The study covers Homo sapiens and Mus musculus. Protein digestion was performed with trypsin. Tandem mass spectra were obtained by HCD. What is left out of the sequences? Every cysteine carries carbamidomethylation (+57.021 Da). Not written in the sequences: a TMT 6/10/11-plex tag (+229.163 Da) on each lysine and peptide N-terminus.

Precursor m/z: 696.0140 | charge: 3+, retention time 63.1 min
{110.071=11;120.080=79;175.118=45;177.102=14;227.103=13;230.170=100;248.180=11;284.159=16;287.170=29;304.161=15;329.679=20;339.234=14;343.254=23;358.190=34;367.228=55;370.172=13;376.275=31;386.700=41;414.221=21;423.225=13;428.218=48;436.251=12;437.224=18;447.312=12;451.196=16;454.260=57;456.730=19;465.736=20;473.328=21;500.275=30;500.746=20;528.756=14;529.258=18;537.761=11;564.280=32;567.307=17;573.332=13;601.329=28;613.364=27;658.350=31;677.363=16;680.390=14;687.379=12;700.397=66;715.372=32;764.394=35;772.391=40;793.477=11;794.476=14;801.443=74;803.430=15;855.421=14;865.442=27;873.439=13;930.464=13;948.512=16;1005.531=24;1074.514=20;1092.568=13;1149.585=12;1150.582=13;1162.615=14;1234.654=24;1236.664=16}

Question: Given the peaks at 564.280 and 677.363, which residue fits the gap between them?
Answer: A difference of 113.083 is observed; it matches leucine or isoleucine (L/I), residue mass 113.084.

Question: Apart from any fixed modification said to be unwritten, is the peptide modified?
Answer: Yes, the peptide bears oxidation on M16.

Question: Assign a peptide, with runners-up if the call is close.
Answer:
1. HSFGGGTGSGFTSLLM(+15.99)ER	0.99

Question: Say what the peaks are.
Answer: 175.118 is y1 | 304.161 is y2 | 451.196 is y3 | 564.280 is y4 | 677.363 is y5 | 764.394 is y6 | 865.442 is y7 | 367.228 is b1 | 454.260 is b2 | 601.329 is b3 | 658.350 is b4 | 329.679 is b4²⁺ | 715.372 is b5 | 358.190 is b5²⁺ | 772.391 is b6 | 386.700 is b6²⁺ | 873.439 is b7 | 437.224 is b7²⁺ | 930.464 is b8 | 465.736 is b8²⁺ | 1074.514 is b10 | 537.761 is b10²⁺ | 613.364 is y5-CH4SO | 700.397 is y6-CH4SO | 801.443 is y7-CH4SO | 948.512 is y8-CH4SO | 1005.531 is y9-CH4SO | 1092.568 is y10-CH4SO | 1149.585 is y11-CH4SO | 436.251 is b2-H2O | 855.421 is b7-H2O | 428.218 is b7-H2O²⁺ | 456.730 is b8-H2O²⁺ | 528.756 is b10-H2O²⁺ | 339.234 is a1 | 573.332 is a3 | 687.379 is a5 | 110.071 is H immonium | 120.080 is F immonium | 230.170 is cleaved tag | 529.258 is b10-H2O²⁺ M+1 | 1150.582 is y11-CH4SO M+1